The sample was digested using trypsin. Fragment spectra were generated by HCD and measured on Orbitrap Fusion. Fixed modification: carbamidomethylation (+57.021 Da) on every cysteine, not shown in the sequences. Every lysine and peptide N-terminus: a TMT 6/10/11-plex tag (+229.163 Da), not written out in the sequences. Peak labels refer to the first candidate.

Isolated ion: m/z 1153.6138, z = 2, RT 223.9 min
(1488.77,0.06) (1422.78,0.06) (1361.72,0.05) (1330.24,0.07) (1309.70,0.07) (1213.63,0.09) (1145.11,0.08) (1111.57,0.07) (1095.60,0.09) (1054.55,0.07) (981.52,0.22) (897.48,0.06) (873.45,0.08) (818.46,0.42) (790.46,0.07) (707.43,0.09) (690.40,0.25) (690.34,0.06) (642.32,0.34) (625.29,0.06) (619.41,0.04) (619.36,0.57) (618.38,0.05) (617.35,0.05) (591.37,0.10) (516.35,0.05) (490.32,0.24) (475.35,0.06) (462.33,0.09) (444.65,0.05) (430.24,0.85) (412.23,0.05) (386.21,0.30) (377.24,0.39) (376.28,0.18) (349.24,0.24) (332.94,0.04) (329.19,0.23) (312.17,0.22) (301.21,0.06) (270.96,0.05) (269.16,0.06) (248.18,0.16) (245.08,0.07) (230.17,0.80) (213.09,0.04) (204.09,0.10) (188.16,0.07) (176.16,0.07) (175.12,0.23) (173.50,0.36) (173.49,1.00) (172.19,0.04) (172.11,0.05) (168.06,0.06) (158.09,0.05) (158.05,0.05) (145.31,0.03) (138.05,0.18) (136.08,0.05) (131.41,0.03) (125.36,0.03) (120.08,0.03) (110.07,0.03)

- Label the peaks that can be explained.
  y1 +R at 175.12; y3 +PG at 329.19; y4 +T at 430.24; y6 +PD at 642.32; y10 at 1054.55; y11 +G at 1111.57; y14 +YLT at 1488.77; b1 +F at 377.24; b2 +L at 490.32; b3 +E at 619.36; b4 +A at 690.40; b5 +Q at 818.46; b6 +Y at 981.52; b10 at 1309.70; b11 +L at 1422.78; y1-NH3 at 158.09; y3-NH3 at 312.17; y4-H2O at 412.23; y6-NH3 at 625.29; a1 at 349.24; a2 at 462.33; a3 at 591.37; a5 at 790.46; int PD at 213.09; immonium F at 120.08; immonium Y at 136.08; whole tag at 230.17

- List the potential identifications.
  FLEAQYLTGGLIEPDTPGR, probability 0.99